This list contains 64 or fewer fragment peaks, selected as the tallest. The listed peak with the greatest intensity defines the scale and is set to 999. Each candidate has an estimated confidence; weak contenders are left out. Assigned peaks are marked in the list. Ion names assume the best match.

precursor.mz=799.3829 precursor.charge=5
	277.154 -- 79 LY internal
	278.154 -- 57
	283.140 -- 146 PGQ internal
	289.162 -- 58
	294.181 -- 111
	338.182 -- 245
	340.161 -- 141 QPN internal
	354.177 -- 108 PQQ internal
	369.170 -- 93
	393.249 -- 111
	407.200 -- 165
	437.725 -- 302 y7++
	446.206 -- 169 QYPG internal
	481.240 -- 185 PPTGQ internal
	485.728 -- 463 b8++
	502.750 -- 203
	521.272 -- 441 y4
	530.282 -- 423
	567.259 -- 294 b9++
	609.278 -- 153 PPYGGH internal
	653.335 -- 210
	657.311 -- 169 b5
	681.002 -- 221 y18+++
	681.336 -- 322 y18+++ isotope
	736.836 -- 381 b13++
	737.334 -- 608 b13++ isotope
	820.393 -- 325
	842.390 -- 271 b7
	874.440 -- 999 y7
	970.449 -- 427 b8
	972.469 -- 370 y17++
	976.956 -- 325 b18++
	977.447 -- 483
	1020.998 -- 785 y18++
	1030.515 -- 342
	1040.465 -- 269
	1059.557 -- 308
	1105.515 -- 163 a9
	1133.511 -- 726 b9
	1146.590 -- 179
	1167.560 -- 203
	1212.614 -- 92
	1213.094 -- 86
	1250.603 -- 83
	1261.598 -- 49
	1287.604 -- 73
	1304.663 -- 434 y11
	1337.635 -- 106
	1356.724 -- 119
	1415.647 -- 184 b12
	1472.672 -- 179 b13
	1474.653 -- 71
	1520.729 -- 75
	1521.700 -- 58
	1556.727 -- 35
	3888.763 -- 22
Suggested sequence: RHEAYGQQYPGQGPPTGQPPYGGHQPGLYPQQPNYK (0.90)
Mods: none | Calculated monoisotopic mass: 3991.8779 Da | Matched intensity: 66% | Backbone bonds with an ion: 11 of 35 | From protein: AT-rich interactive domain-containing protein 1B (Arid1b, E9Q4N7) | Residues: 1395-1430 | Species: Mus musculus | Precursor neutral mass: 3991.878 Da | Order taken from the database: R1-Y5, G6-Q7, P10-Q12, P14-Q18, P20-Q25, P26-Y29, P30-Q32, P33-K36

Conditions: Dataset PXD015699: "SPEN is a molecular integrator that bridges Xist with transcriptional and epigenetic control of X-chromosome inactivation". Material from Mus musculus was analysed. Experimental condition: material: nuclear extract; extract: GFP-trap immunoprecipitate. The protein sample was treated with trypsin for digestion. Instrument: Q Exactive HF-X; fragmentation: HCD.